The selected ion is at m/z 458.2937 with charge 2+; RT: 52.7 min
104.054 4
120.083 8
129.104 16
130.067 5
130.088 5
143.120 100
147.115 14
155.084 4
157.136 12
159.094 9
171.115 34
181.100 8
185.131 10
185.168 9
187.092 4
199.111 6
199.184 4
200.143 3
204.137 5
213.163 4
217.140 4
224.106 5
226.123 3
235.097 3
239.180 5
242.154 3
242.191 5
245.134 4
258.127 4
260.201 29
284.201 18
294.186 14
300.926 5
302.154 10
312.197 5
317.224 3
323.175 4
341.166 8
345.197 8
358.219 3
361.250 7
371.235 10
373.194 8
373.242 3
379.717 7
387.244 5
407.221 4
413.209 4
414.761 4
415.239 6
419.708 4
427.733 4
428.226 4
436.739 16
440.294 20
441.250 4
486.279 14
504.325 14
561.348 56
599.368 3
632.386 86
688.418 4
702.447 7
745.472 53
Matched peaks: imm. F at 120.083 | y1-18 at 129.104 | y1-17 at 130.088 | a2 at 143.120 | y1 at 147.115 | int(GP) at 155.084 | int(IA-28) at 157.136 | b2 at 171.115 | int(IA) at 185.131 | int(AGP) at 226.123 | int(IAG) at 242.154 | y2-18 at 242.191 | int(PF) at 245.134 | y2 at 260.201 | b3 at 284.201 | int(GPF) at 302.154 | int(PFL) at 358.219 | int(AGPF) at 373.194 | y7(2+) at 373.242 | int(GPFL) at 415.239 | y4 at 504.325 | y5 at 561.348 | y6 at 632.386 | y7 at 745.472
Putative peptide: GIIAGPFLK 0.99
Modified residues: none; Chemical formula: C45H74N10O10; Theoretical neutral mass: 914.5589 Da; Precursor error: +15.2 ppm; Intensity explained: 67%; Precursor neutral mass: 914.573 Da; Order taken from the database: G1-I2, P6-F7

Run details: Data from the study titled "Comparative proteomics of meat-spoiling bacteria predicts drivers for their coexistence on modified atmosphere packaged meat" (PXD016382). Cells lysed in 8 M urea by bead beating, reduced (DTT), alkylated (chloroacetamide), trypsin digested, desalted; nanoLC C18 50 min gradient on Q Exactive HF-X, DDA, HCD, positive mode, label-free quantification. Protease: trypsin. Instrument = Q Exactive HF-X; fragmentation = HCD.